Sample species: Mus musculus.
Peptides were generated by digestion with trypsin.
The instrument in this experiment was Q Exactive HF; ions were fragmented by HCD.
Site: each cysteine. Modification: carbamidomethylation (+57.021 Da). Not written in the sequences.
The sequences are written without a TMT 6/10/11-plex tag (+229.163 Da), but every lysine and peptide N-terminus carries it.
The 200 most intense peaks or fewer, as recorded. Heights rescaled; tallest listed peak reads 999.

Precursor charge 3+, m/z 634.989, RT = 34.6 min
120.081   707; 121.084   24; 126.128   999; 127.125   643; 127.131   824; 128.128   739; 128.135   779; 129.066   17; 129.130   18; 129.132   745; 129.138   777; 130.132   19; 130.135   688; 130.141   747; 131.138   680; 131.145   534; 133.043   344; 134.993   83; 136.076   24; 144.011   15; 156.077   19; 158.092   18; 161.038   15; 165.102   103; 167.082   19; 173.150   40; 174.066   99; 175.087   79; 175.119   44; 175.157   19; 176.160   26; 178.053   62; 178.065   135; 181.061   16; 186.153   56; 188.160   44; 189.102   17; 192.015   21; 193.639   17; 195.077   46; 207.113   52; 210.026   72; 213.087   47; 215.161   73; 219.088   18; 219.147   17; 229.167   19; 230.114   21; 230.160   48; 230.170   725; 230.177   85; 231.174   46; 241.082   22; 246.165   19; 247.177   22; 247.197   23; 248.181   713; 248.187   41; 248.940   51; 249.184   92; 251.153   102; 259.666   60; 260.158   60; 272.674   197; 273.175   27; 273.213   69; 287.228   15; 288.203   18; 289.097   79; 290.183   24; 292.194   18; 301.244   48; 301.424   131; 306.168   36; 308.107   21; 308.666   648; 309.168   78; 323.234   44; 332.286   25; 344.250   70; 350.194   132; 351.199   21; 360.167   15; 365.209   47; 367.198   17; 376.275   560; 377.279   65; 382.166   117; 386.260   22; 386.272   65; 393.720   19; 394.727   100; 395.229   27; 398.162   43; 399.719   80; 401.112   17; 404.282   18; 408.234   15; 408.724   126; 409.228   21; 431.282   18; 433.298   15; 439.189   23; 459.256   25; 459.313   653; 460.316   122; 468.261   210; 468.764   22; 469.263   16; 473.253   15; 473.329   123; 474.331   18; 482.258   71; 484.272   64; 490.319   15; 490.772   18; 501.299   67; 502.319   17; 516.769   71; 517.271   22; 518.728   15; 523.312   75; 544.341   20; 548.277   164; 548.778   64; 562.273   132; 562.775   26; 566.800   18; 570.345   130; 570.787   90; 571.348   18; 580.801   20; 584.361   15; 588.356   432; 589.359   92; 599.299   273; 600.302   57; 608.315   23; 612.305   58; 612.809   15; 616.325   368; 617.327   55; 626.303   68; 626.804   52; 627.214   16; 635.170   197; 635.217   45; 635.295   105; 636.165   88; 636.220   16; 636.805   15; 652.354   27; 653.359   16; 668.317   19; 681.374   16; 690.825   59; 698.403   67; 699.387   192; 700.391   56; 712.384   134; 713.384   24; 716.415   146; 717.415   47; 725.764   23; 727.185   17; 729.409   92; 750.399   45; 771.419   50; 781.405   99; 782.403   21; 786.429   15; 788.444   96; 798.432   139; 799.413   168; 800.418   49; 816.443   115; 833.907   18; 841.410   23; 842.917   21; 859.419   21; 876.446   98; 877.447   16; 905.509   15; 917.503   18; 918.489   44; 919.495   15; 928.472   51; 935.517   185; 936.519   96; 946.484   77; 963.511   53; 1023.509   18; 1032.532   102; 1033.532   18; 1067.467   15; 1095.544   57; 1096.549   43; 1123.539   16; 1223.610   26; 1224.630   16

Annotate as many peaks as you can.
120.081 (immonium F), 121.084 (immonium F isotope), 126.128 (reporter), 127.125 (reporter), 127.131 (reporter), 128.128 (reporter), 128.135 (reporter), 129.130 (reporter), 129.132 (reporter), 129.138 (reporter), 130.132 (reporter), 130.135 (reporter), 130.141 (reporter), 131.138 (reporter), 131.145 (reporter), 133.043 (immonium C(cam)), 193.639 (b1++), 230.170 (tag ion), 231.174 (tag ion isotope), 251.153 (b2++), 308.666 (b3++), 309.168 (b3++ isotope), 365.209 (b4++), 376.275 (y1), 377.279 (y1 isotope), 386.272 (b1), 399.719 (b5-H2O++), 408.724 (b5++), 409.228 (b5++ isotope), 459.313 (y2-CH4SO), 460.316 (y2-CH4SO isotope), 473.253 (b6-H2O++), 482.258 (b6++), 484.272 (b2-NH3), 501.299 (b2), 523.312 (y2), 562.273 (b7++), 562.775 (b7++ isotope), 588.356 (y3-CH4SO), 589.359 (y3-CH4SO isotope), 599.299 (b3-NH3), 600.302 (b3-NH3 isotope), 616.325 (b3), 617.327 (b3 isotope), 626.303 (b8++), 626.804 (b8++ isotope), 652.354 (y3), 653.359 (y3 isotope), 690.825 (b9++), 712.384 (b4-NH3), 713.384 (b4-NH3 isotope), 716.415 (y4-CH4SO), 717.415 (y4-CH4SO isotope), 729.409 (b4), 788.444 (a5), 798.432 (b5-H2O), 799.413 (b5-NH3), 800.418 (b5-NH3 isotope), 816.443 (b5), 876.446 (y5-CH4SO), 877.447 (y5-CH4SO isotope), 935.517 (a6), 936.519 (a6 isotope), 946.484 (b6-NH3), 963.511 (b6), 1023.509 (y6-CH4SO), 1095.544 (a7), 1096.549 (a7 isotope), 1123.539 (b7)

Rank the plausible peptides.
1) RDDLSFCQEM(+15.99)K (very high, 99%)

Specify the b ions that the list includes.
b1, b2, b3, b4, b5, b6, b7, b8 and b9.

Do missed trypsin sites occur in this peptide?
1 in total, after R1.